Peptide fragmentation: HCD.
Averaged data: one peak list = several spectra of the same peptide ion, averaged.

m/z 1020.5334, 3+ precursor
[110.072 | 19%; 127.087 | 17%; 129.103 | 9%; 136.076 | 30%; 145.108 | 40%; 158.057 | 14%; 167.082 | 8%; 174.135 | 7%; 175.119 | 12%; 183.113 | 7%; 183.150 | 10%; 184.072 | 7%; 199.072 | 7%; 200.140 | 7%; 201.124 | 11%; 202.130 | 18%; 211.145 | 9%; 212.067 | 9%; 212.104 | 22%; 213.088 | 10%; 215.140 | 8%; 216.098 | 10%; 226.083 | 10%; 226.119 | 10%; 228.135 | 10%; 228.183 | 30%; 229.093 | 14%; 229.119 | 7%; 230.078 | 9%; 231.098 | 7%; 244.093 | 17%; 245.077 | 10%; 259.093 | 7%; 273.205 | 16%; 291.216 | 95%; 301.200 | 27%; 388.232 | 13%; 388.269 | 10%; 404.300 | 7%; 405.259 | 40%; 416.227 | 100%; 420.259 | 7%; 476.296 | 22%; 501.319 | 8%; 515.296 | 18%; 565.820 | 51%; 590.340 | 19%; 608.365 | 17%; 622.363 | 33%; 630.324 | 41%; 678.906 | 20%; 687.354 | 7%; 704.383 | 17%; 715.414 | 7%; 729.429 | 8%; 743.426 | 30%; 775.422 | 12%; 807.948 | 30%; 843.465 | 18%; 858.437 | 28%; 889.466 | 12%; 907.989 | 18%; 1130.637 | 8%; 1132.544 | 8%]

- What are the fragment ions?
  y1 +K[iTRAQ4plex] (291.216) | y2 +N (405.259) | y3 +A (476.296) | y4 +N (590.340) | y5 +N (704.383) | y6 +A (775.422) | y7 +N (889.466) | y9 +NE (1132.544) | b1 +[iTRAQ4plex]-G (202.130) | b2 +V (301.200) | b3 +D (416.227) | b4 +V (515.296) | b5 +D (630.324) | b7 +LD (858.437) | b8 +K[iTRAQ4plex] (1130.637) | b8²⁺ (565.820) | b9²⁺ +I (622.363) | b10²⁺ +L (678.906) | b12²⁺ +EE (807.948) | b13²⁺ +A (843.465) | b14²⁺ +E (907.989) | y5-NH3 (687.354) | a1 (174.135) | a2 (273.205) | a3 (388.232) | internal IN-CO (200.140) | internal DL-CO (201.124) | internal NE-CO (216.098) | internal NE-H2O (226.083) | internal IN (228.135) | internal NN (229.093) | internal DL (229.119) | internal EE-CO (231.098) | internal NE (244.093) | internal EE (259.093) | internal LDK[iTRAQ4plex] (501.319) | intact tag (145.108)

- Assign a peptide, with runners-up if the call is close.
  [iTRAQ4plex]-GVDVDLDK[iTRAQ4plex]ILEEAEINENANNANK[iTRAQ4plex]
Confidence in the match: 0.99

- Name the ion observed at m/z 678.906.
  Identity of m/z 678.906: b10²⁺ - the first 10 residues (GVDVDLDKIL), charge 2+.

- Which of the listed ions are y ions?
  y1, y2, y3, y4, y5, y6, y7 and y9.